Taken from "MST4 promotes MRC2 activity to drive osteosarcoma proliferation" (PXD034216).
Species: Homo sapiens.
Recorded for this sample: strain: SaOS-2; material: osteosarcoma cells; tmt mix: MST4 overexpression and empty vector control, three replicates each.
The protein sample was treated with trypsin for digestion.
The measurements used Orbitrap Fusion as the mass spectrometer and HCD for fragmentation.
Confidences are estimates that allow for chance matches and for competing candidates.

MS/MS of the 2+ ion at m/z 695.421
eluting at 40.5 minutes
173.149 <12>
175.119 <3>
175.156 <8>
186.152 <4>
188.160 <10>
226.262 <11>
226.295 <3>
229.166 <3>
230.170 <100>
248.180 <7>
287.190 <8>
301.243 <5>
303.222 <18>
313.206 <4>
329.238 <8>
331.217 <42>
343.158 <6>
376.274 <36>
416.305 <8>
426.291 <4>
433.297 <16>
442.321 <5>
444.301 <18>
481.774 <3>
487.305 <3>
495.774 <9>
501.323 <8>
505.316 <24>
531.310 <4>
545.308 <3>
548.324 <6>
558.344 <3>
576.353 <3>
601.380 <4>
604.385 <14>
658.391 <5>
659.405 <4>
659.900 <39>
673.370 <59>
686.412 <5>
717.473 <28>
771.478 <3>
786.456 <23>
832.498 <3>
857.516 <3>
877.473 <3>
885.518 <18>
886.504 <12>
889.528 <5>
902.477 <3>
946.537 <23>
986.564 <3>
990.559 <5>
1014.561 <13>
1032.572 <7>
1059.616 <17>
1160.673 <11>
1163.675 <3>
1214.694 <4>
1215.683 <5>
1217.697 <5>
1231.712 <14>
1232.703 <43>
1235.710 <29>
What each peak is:
230.170,intact tag
303.222,a1
331.217,b1
343.158,internal IGGD
376.274,y1
416.305,a2
426.291,b2-H2O
444.301,b2
487.305,y2-H2O
501.323,b3
505.316,y2
558.344,b4
604.385,y3
673.370,b5
686.412,precursor-H2O²⁺
717.473,y4
786.456,b6
832.498,y5
885.518,b7
889.528,y6
946.537,y7
986.564,a8
1014.561,b8
1059.616,y8
Proposed sequence: [TMT6plex]-TIGGDLVEK[TMT6plex] (confident, 99%)
Mods: a TMT 6/10/11-plex tag on the N-terminus and a TMT 6/10/11-plex tag on K9 | Chemical formula: C56[13C]8H110N12[15N]2O19 | Explained intensity: 59% | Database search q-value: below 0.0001 | Protein's organism: Homo sapiens | Measured neutral mass: 1388.827 Da | Residues the ladder does not order: none